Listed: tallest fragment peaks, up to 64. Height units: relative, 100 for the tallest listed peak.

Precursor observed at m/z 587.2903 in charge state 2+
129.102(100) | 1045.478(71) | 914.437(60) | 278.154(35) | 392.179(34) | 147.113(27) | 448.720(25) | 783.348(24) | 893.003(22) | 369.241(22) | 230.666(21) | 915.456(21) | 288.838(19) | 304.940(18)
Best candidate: KMAEEGHIMK
Match confidence: 99%
Elemental formula: C49H84N14O15S2 | Error: -1.8 ppm | Explained intensity: 75% | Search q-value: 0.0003 | Protein: Methylmalonyl-CoA mutase (CPZ25_012270, A0A4P9CB54) | Measured neutral mass: 1172.566 Da | Order not shown by the fragments: A3-H7
Peak assignments: y1-18 at 129.102, y9 at 1045.478, y8 at 914.437, y2 at 278.154, b7^2+ at 392.179, y1 at 147.113, b8^2+ at 448.720, b7 at 783.348

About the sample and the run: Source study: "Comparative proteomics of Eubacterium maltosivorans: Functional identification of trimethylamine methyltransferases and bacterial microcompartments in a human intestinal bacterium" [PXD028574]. Sampled organism(s): Eubacterium maltosivorans. Sample conditions: material: cells; medium: basal medium with 2.5 g/L peptone and 2.5 g/L yeast extract; treatment: carnitine; dose: 20 mM; time: late exponential phase. Proteolysis: trypsin. MS instrument: Orbitrap Exploris 480 | fragmentation: HCD.